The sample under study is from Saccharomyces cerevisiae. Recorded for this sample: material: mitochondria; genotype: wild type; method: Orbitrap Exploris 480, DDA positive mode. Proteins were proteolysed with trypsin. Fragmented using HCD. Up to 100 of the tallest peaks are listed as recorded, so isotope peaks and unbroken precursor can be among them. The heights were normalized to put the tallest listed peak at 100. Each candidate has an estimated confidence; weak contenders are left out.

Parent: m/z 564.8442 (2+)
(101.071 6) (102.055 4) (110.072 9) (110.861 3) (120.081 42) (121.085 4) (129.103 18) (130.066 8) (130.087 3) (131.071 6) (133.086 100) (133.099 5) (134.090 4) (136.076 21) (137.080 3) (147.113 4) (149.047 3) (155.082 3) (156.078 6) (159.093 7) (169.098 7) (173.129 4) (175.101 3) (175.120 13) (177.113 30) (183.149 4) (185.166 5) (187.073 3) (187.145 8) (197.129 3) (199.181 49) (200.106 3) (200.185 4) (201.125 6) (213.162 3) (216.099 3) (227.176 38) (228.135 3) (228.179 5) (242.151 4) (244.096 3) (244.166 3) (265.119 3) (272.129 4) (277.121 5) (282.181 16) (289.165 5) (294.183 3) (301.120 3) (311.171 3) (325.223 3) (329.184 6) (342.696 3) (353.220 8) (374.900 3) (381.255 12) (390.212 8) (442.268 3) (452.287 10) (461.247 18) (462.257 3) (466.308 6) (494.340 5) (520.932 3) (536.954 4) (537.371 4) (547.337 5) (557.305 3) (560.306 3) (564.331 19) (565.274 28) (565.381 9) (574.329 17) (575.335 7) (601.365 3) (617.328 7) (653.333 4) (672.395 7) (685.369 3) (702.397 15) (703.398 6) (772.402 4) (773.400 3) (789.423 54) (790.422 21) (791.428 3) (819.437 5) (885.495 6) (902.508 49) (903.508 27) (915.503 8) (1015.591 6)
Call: LLLSQLATNR, probability 99%
Modifications: none
Molecular formula: C49H89N15O15
Calculated mass: 1127.6663 Da
Cleavages seen: 9 of 9
Protein: Cytochrome b termination protein 1 (CBT1, P36038)
Species: Saccharomyces cerevisiae
Neutral mass: 1127.674 Da
Stretches of unproven order: none
Annotation: 101.071 = imm(Q) | 175.120 = y1 | 199.181 = a2 | 200.185 = a2 isotope | 227.176 = b2 | 228.179 = b2 isotope | 289.165 = y2 | 311.171 = internal LSQ-H2O | 329.184 = internal LSQ | 342.696 = y6-H2O++ | 390.212 = y3 | 442.268 = internal LLSQ | 461.247 = y4 | 557.305 = y5-NH3 | 574.329 = y5 | 575.335 = y5 isotope | 685.369 = y6-NH3 | 702.397 = y6 | 703.398 = y6 isotope | 772.402 = y7-NH3 | 773.400 = y7-NH3 isotope | 789.423 = y7 | 790.422 = y7 isotope | 791.428 = y7 2nd isotope | 902.508 = y8 | 903.508 = y8 isotope | 1015.591 = y9